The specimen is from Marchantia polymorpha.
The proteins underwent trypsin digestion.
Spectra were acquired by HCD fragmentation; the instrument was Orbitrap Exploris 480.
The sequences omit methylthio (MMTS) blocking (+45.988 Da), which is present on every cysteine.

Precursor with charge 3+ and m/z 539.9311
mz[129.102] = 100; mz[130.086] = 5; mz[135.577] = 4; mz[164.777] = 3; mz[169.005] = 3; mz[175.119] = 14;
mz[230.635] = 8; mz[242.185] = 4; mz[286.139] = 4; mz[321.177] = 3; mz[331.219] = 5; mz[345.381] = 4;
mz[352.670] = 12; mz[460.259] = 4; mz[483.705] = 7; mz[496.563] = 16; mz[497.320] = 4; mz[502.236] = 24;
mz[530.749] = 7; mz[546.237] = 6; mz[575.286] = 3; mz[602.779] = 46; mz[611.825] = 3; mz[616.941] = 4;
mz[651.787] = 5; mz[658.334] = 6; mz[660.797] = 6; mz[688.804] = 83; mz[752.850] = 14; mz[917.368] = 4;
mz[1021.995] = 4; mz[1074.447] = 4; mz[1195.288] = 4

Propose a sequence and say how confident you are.
IKGDLGTNDEDERR [99%]

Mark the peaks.
175.119	y1
230.635	y3(2+)
242.185	b2
286.139	int. GDL
331.219	y2
352.670	y5(2+)
460.259	y3
502.236	y13(3+)
546.237	y9(2+)
575.286	y4
602.779	y10(2+)
651.787	y11-NH3(2+)
688.804	y12(2+)
752.850	y13(2+)
1074.447	y9-NH3